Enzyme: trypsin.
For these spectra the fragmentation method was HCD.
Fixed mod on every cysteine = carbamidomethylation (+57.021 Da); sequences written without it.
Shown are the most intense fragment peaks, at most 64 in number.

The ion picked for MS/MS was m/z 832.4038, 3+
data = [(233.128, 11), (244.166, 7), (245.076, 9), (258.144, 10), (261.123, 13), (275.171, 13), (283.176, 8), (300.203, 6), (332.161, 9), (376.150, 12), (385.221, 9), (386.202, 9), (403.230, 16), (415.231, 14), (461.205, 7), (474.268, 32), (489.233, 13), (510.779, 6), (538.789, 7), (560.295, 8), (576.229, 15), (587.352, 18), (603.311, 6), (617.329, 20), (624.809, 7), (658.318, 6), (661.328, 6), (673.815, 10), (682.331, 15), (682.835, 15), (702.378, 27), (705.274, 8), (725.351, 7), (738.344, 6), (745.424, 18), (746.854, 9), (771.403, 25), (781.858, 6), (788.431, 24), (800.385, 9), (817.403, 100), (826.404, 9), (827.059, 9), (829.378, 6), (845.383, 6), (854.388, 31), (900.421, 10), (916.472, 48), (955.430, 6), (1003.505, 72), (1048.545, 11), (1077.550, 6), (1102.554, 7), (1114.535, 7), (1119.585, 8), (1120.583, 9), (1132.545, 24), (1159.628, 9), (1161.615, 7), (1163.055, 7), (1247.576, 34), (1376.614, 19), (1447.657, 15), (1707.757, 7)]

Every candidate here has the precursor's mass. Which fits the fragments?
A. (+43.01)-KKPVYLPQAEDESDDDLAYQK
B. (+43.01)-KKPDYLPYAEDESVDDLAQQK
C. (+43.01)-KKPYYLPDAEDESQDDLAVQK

B
The matched b and y ions number 2 for A, 21 for B and 17 for C.

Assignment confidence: 99%
Peaks accounted for: y2 = 275.171, y3 = 403.230, y4 = 474.268, y5 = 587.352, y6 = 702.378, y7 = 817.403, y8 = 916.472, y9 = 1003.505, y10 = 1132.545, y11 = 1247.576, y12 = 1376.614, y13 = 1447.657, y15 = 1707.757, y15++ = 854.388, b2 = 300.203, b6 = 788.431, b8 = 1048.545, b9 = 1119.585, b9++ = 560.295, b11++ = 682.331, b12++ = 746.854, y2-NH3 = 258.144, y3-H2O = 385.221, y3-NH3 = 386.202, y7-NH3 = 800.385, y10-H2O = 1114.535, y15-H2O++ = 845.383, b2-NH3 = 283.176, b5-NH3 = 658.318, b6-NH3 = 771.403, b9-NH3 = 1102.554, b11-NH3++ = 673.815, b12-NH3++ = 738.344, b13-NH3++ = 781.858, p-H2O+++ = 826.404, int(PY-CO) = 233.128, int(ED) = 245.076, int(PY) = 261.123, int(PYA) = 332.161, int(PDY) = 376.150, int(PYAE) = 461.205, int(PDYL) = 489.233, int(PYAED) = 576.229, int(PYAEDE) = 705.274, b11++ iso1 = 682.835, b9 iso1 = 1120.583